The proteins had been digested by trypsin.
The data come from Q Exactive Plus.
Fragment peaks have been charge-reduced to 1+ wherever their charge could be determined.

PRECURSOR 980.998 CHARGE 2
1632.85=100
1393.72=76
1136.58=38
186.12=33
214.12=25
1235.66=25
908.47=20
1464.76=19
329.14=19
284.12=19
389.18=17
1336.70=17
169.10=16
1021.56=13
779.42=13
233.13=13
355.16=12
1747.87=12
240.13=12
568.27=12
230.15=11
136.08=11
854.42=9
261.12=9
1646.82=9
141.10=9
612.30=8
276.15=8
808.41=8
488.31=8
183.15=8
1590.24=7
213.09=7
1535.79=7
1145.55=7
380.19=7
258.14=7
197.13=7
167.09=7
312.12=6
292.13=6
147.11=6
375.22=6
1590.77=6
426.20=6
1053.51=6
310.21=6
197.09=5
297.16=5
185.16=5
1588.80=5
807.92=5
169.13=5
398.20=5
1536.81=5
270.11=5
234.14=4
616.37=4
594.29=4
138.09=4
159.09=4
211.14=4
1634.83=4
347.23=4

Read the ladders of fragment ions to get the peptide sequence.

The precursor ion (m/z 980.998, charge 2+) has a neutral mass of 1959.981 Da.

Reading from the C-terminal end, the y series starts at water plus a proton (19.018):
y1 147.11: +128.09 = K
y2 276.15: +129.04 = E
y3 375.22: +99.07 = V
y4 488.31: +113.09 = L/I
y5 616.37: +128.06 = Q
y6 779.42: +163.05 = Y
y7 908.47: +129.05 = E
y8 1021.56: +113.09 = L/I
y9 1136.58: +115.02 = D
y10 1235.66: +99.08 = V
y11 1336.70: +101.04 = T
y12 1393.72: +57.02 = G
y13 1464.76: +71.04 = A
y14 1535.79: +71.03 = A
y15 1632.85: +97.06 = P
y16 1747.87: +115.02 = D
Interval from the last y ion to the full peptide (MH+): 213.12 = maybe G + R, or N + V; order not shown

b ladder, starting at 1.007 for a proton, read from the N-terminus:
b2 214.12: +213.11 = maybe G + R, or N + V; order not shown
b3 329.14: +115.02 = D
b4 426.20: +97.06 = P
b6 568.27: +142.07 = tentatively A + A
b 1053.51: +485.24 = a gap, not read here

Reading, N- to C-terminus: [213.11]DPAAGTVDLEYQLVEK (unresolved stretches are given as masses). Any L could be I.

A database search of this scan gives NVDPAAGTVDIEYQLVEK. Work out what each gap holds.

213.11: NV, 213.111 by calculation
The peptide's calculated mass is 1959.979 Da.

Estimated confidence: near certain, 99%
Ion assignments: 147.11: y1, 276.15: y2, 375.22: y3, 488.31: y4, 616.37: y5, 779.42: y6, 908.47: y7, 1021.56: y8, 1136.58: y9, 1235.66: y10, 1336.70: y11, 1393.72: y12, 1464.76: y13, 1535.79: y14, 1632.85: y15, 1747.87: y16, 214.12: b2, 329.14: b3, 426.20: b4, 568.27: b6, 1053.51: b11, 258.14: y2-18, 807.92: y15-18^2, 808.41: y15-17^2, 197.09: b2-17, 312.12: b3-17, 186.12: a2, 398.20: a4, 141.10: PA-28 internal, 169.10: PA internal, 213.09: DP internal, 240.13: PAA internal, 284.12: DPA internal, 292.13: YQ internal, 297.16: PAAG internal, 355.16: DPAA internal, 136.08: imm. Y